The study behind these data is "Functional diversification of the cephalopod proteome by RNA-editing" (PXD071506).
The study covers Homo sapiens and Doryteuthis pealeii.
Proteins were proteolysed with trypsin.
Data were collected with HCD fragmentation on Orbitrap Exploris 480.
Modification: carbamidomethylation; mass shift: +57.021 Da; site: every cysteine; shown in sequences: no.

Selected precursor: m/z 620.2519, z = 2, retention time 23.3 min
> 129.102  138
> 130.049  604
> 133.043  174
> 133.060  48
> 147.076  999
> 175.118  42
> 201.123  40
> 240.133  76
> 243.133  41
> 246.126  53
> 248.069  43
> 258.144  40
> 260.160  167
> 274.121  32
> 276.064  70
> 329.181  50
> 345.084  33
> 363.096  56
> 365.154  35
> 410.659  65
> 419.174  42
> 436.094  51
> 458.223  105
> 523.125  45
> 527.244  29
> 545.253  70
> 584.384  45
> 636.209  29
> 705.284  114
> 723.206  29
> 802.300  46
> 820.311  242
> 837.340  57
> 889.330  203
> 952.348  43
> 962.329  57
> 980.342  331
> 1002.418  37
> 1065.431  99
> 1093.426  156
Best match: KEAESCDCLQ
ID confidence: high
PTMs: only the fixed ones
Monoisotopic mass: 1238.4907 Da
Cleavages seen: 8 of 9
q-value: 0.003
Order taken from the database: K1-E2
Labelled peaks: 147.076 (y1); 260.160 (y2); 258.144 (b2); 329.181 (b3); 458.223 (b4); 545.253 (b5); 705.284 (b6); 820.311 (b7); 410.659 (b7²⁺); 980.342 (b8); 1093.426 (b9); 130.049 (y1-NH3); 243.133 (y2-NH3); 240.133 (b2-H2O); 527.244 (b5-H2O); 802.300 (b7-H2O); 962.329 (b8-H2O); 952.348 (a8); 1065.431 (a9); 246.126 (int. CL-CO); 248.069 (int. SC); 274.121 (int. CL); 276.064 (int. CD); 345.084 (int. SCD-H2O); 363.096 (int. SCD); 436.094 (int. CDC); 523.125 (int. SCDC); 133.043 (imm(C(cam)))